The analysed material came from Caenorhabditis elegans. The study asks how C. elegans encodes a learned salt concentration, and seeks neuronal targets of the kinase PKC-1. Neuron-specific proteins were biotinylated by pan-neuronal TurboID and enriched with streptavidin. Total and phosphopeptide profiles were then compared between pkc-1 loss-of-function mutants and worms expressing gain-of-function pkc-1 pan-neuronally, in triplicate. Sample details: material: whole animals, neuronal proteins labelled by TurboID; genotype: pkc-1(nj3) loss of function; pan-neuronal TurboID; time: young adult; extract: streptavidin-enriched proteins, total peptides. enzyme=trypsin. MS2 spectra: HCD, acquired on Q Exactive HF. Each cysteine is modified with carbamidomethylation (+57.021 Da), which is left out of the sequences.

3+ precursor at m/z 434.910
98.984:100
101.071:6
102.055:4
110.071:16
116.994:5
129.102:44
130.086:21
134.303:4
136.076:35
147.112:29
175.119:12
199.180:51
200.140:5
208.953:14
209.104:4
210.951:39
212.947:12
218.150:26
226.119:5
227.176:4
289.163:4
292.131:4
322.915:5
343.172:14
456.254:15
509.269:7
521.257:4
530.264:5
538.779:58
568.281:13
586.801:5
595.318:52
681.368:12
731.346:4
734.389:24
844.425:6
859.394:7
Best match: ILARDPQYQAK, almost certain
Chemical formula: C58H95N17O17
Calculated mass: 1301.7092 Da
Matched intensity: 61%
Bond coverage: 6 of 10
Order not shown by the fragments: A3-D5, P6-Q7, Y8-Q9
Matched peaks: 101.071 -> immonium Q; 129.102 -> y1-H2O; 130.086 -> y1-NH3; 136.076 -> immonium Y; 147.112 -> y1; 199.180 -> a2; 200.140 -> y2-H2O; 218.150 -> y2; 226.119 -> PQ internal; 227.176 -> b2; 292.131 -> QY internal; 343.172 -> ARD internal; 456.254 -> LARD internal; 509.269 -> y4; 530.264 -> y9-NH3++; 538.779 -> y9++; 586.801 -> y10-NH3++; 595.318 -> y10++; 734.389 -> y6